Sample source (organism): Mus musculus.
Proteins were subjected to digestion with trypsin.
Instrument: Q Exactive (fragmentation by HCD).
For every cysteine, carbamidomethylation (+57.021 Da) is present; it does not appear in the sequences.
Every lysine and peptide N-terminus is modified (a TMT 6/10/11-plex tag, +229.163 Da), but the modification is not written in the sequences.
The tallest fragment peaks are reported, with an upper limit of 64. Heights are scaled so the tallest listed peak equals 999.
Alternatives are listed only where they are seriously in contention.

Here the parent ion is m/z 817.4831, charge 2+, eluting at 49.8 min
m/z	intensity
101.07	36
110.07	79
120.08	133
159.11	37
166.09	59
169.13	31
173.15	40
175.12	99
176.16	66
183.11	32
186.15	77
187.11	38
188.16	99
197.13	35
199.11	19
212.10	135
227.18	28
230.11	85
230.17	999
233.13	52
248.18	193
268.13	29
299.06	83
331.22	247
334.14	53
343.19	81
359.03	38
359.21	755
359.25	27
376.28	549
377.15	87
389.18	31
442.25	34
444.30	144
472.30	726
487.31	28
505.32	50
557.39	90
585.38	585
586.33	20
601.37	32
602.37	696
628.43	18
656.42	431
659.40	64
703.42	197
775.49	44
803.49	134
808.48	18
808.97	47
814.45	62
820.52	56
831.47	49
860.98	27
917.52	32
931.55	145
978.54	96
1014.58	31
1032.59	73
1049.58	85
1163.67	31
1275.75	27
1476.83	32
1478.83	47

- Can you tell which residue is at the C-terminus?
  Lysine, symbol K.

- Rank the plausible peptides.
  {"ELLAFQTPEK": "99%"}

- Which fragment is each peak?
  m/z 101.07: imm(Q)
m/z 120.08: imm(F)
m/z 199.11: internal TP
m/z 212.10: internal QT-H2O
m/z 227.18: internal LL
m/z 230.11: internal QT
m/z 230.17: intact tag
m/z 331.22: a(1)+
m/z 359.21: b(1)+
m/z 359.25: y(1)-NH3+
m/z 376.28: y(1)+
m/z 444.30: a(2)+
m/z 472.30: b(2)+
m/z 487.31: y(2)-H2O+
m/z 505.32: y(2)+
m/z 557.39: a(3)+
m/z 585.38: b(3)+
m/z 602.37: y(3)+
m/z 628.43: a(4)+
m/z 656.42: b(4)+
m/z 703.42: y(4)+
m/z 775.49: a(5)+
m/z 803.49: b(5)+
m/z 808.48: precursor-H2O++
m/z 808.97: precursor-NH3++
m/z 814.45: y(5)-NH3+
m/z 831.47: y(5)+
m/z 931.55: b(6)+
m/z 978.54: y(6)+
m/z 1014.58: b(7)-H2O+
m/z 1032.59: b(7)+
m/z 1049.58: y(7)+
m/z 1275.75: y(9)+

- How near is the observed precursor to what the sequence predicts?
  The error is +1.5 ppm, given a calculated m/z of 817.4819.

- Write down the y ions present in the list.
  y1, y2, y3, y4, y5, y6, y7 and y9.

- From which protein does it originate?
  Ubiquitin carboxyl-terminal hydrolase 9X (Usp9x, P70398), residues 1436 to 1445.